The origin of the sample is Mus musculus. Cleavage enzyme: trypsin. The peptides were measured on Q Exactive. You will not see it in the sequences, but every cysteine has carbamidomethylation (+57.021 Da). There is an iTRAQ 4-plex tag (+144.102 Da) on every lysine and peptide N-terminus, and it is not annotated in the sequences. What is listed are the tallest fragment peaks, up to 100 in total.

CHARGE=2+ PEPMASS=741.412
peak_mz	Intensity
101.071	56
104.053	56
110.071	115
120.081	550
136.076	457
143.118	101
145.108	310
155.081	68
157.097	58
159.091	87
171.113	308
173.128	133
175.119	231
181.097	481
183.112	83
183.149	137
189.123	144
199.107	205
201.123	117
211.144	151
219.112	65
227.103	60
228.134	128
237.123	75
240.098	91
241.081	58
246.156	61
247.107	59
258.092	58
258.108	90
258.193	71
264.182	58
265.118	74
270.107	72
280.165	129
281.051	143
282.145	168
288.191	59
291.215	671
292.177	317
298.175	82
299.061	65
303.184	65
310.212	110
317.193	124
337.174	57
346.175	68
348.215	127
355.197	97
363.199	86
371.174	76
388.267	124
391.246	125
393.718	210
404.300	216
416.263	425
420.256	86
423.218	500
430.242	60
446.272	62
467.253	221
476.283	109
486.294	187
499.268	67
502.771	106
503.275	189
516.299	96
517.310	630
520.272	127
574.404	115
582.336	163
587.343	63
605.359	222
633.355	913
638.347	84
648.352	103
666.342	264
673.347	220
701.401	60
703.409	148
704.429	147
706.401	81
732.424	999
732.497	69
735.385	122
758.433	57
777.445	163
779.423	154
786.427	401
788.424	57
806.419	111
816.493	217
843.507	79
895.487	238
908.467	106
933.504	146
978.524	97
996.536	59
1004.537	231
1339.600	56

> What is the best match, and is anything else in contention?
FMPIVYTPTVGL (0.99)

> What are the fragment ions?
  104.053 imm(M)
  120.081 imm(F)
  136.076 imm(Y)
  145.108 whole tag
  171.113 y2-H2O+
  189.123 y2+
  264.182 a1+
  280.165 internal-PTV-H2O
  288.191 y3+
  292.177 b1+
  298.175 internal-PTV
  310.212 internal-PIV
  355.197 internal-PTVG
  423.218 b2+
  486.294 y5+
  520.272 b3+
  587.343 y6+
  605.359 a4+
  633.355 b4+
  704.429 a5+
  732.424 b5+
  895.487 b6+
  978.524 b7-H2O+
  996.536 b7+

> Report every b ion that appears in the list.
b1, b2, b3, b4, b5, b6 and b7.

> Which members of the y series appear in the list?
y2, y3, y5 and y6.

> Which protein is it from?
NADP-dependent malic enzyme (Me1, P06801), residues 97 to 108 (other genes whose proteins hold it: 1).